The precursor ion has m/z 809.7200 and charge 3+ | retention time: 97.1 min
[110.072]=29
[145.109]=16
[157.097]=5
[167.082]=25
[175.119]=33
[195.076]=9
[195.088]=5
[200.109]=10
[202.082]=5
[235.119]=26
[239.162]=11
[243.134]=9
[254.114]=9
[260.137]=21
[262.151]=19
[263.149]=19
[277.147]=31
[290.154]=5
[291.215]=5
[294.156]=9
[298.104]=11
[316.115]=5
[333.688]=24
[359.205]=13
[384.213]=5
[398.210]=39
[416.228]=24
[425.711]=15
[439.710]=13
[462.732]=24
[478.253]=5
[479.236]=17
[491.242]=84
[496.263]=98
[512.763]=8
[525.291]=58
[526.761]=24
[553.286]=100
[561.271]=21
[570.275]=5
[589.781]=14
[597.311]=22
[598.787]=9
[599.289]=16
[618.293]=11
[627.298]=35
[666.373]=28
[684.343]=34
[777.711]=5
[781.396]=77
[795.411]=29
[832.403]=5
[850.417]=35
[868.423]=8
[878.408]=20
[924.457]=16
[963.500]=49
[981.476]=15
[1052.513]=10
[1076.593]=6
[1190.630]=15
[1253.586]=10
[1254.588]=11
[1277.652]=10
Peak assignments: 110.07: imm(H); 145.11: whole tag; 157.10: internal VG; 175.12: y1; 195.09: internal GH; 200.11: y3++; 202.08: internal SGG; 235.12: internal PH; 243.13: internal LE; 260.14: b1; 262.15: y2; 277.15: b4++; 290.15: y5-H2O++; 294.16: internal VGH; 298.10: internal EEG-H2O; 316.12: internal EEG; 333.69: b5++; 359.21: b2; 398.21: b6++; 416.23: b3; 425.71: y8-H3PO4++; 462.73: b7++; 478.25: y4-H2O; 479.24: y4-NH3; 491.24: b8++; 496.26: y4; 525.29: a4; 526.76: b9++; 553.29: b4; 561.27: b10-H2O++; 570.28: b10++; 589.78: b11-H2O++; 597.31: y5; 598.79: b11++; 618.29: b12-H2O++; 627.30: b12++; 666.37: b5; 684.34: y6; 781.40: y7; 795.41: b6; 832.40: y17-H3PO4++; 850.42: y8-H3PO4; 924.46: b7; 963.50: y9-H3PO4; 981.48: b8; 1052.51: b9; 1076.59: y10-H3PO4; 1190.63: y12-H3PO4; 1253.59: b12; 1254.59: b12 13C; 1277.65: y13-H3PO4
What it could be:
* (itraq4)-DVGHLEEGASGGLLS(ph)PSTPHSR - 99%
Modified residues: an iTRAQ 4-plex tag on the N-terminus and phosphorylation on S15; Molecular formula: C96[13C]3H160N30[15N]O38P; Error: +1.3 ppm; Intensity explained: 89%; Backbone bonds with an ion: 19 of 21; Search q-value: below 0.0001; Protein's organism: Mus musculus; Neutral mass: 2426.138 Da; Order taken from the database: L13-S15

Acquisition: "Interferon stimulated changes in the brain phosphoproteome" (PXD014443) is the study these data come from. Material from Mus musculus was analysed. Recorded for this sample: material: primary astrocytes; extract: singly phosphorylated peptides; fraction: 2. The protein sample was treated with trypsin for digestion. Tandem mass spectra were obtained on Q Exactive.